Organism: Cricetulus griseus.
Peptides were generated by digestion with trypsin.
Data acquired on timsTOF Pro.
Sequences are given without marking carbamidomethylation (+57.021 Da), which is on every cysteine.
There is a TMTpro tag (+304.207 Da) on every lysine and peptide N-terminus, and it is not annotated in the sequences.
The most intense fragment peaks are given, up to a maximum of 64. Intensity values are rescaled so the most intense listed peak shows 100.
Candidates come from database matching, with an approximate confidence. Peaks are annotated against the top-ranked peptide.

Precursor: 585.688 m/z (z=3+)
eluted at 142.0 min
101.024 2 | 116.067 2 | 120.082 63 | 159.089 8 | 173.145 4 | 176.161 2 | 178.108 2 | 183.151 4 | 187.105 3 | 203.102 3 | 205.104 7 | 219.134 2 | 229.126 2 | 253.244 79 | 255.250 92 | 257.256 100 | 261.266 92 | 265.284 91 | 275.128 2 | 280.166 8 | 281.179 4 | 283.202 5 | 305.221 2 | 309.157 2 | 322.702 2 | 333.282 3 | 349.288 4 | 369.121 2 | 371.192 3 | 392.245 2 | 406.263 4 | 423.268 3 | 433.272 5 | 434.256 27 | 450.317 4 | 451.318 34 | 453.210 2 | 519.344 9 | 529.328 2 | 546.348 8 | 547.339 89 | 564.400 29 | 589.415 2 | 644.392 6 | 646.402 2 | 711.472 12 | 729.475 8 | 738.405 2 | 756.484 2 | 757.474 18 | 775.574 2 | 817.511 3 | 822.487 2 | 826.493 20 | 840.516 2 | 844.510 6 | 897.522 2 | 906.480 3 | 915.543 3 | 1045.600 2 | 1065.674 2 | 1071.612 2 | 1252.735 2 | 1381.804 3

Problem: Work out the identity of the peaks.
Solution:
451.318 y1 +K
564.400 y2 +L
711.472 y3 +F
840.516 y4 +E
434.256 b1 +E
547.339 b2 +L
644.392 b3 +P
757.474 b4 +L
844.510 b5 +S
915.543 b6 +A
529.328 b2-H2O
826.493 b5-H2O
406.263 a1
519.344 a2
120.082 immonium F

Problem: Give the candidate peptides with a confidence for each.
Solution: ELPLSAEFLK, 0.99